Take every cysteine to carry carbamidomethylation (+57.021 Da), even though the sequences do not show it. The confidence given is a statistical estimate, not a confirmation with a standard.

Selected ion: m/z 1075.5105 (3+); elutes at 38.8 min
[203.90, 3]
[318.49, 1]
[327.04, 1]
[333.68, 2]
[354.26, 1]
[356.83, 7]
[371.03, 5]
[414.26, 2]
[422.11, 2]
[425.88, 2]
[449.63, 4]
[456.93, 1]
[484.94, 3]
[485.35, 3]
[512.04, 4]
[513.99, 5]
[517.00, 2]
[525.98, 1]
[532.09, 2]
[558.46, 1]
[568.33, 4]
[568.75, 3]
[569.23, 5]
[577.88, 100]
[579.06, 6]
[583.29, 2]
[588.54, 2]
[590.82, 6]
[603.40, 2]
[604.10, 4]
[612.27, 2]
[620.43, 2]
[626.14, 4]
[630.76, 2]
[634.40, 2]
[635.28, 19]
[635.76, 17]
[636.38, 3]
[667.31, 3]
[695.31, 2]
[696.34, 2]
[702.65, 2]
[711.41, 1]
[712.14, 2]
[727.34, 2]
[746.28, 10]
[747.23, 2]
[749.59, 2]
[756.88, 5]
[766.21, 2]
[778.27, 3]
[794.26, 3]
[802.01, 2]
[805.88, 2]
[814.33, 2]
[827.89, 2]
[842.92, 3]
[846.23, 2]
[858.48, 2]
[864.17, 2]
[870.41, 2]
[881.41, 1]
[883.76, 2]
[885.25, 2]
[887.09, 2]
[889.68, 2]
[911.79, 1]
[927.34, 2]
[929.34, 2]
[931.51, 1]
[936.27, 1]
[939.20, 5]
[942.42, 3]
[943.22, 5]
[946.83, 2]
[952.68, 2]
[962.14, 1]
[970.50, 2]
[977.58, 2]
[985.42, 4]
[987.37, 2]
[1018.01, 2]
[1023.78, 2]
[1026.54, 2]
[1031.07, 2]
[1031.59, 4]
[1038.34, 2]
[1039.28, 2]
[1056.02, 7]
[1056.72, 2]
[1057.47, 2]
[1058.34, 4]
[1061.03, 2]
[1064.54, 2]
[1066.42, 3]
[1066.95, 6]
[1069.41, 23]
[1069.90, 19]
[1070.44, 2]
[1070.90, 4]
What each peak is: y10 (1026.54), y11++ +Q (577.88), y12++ +N[Deamidated] (635.28), y17++ (887.09), b6 (746.28), precursor-H2O+++ (1069.41), b6 iso1 (747.23)
Possible sequences:
1. RPQYSNPPVQGEVMEGADN[Deamidated]QGAGEQGRPVR (confidence 55%)
2. something else (confidence 45%)
Observed mass: 3223.510 Da

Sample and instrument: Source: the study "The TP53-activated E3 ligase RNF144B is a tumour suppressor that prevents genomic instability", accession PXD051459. Sample from Mus musculus. Recorded for this sample: material: oncogene-expressing (E1A, HRas G12V) mouse embryonic fibroblasts; genotype: Rnf144b knockdown (shRNA); medium: DMEM with 10% FBS. Digestion was done with trypsin. Data were collected with HCD fragmentation on Orbitrap Eclipse. The fragment scans are low resolution (about ±0.5 m/z).